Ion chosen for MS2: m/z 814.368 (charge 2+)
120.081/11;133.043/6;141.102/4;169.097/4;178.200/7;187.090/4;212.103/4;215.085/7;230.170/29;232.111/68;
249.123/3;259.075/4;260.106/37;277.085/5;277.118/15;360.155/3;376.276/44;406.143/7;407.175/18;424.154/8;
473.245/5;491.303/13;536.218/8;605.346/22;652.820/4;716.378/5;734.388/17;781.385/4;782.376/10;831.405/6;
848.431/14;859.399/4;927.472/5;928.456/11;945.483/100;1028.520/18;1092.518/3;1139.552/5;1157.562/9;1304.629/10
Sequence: C[Carbamidomethyl]VFEM[Oxidation]PNENDK[TMT6plex]
Certainty: very high, 99%
Formula: C65[13C]4H107N16[15N]O24S2; Theoretical neutral mass: 1626.7221 Da; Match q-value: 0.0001; Protein match: Vesicle-associated membrane protein-associated protein A (Vapa, Q9WV55); Location: 128-138; Neutral mass: 1626.721 Da; Residues whose order the peaks leave open: C1-V2
Fragment assignments:
120.081/11 = imm. F;133.043/6 = a1;141.102/4 = unknown;169.097/4 = unknown;178.200/7 = unknown;187.090/4 = unknown;212.103/4 = int PN;215.085/7 = unknown;230.170/29 = intact tag;232.111/68 = a2;
249.123/3 = int FE-28;259.075/4 = int EM[Oxidation]-18;260.106/37 = b2;277.085/5 = int EM[Oxidation];277.118/15 = int FE;360.155/3 = unknown;376.276/44 = y1;406.143/7 = int FEM[Oxidation]-18;407.175/18 = b3;424.154/8 = int FEM[Oxidation];
473.245/5 = y6(2+);491.303/13 = y2;536.218/8 = b4;605.346/22 = y3;652.820/4 = unknown;716.378/5 = y4-18;734.388/17 = y4;781.385/4 = unknown;782.376/10 = unknown;831.405/6 = y5-17;
848.431/14 = y5;859.399/4 = unknown;927.472/5 = y6-18;928.456/11 = y6-17;945.483/100 = y6;1028.520/18 = y7-64;1092.518/3 = y7;1139.552/5 = unknown;1157.562/9 = y8-64;1304.629/10 = y9-64

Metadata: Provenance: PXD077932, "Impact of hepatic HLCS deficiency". The sample material stems from Mus musculus. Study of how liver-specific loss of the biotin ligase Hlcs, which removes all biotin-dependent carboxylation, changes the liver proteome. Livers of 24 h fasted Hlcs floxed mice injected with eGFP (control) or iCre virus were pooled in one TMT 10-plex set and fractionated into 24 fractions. Experimental condition: run type: fraction series; material: liver; genotype: Hlcs floxed; time: 24 h fasted; tmt mix: eGFP-injected control and iCre-injected Hlcs liver knockout; fraction: 4. Enzyme: trypsin. Setup: Orbitrap Fusion Lumos, HCD.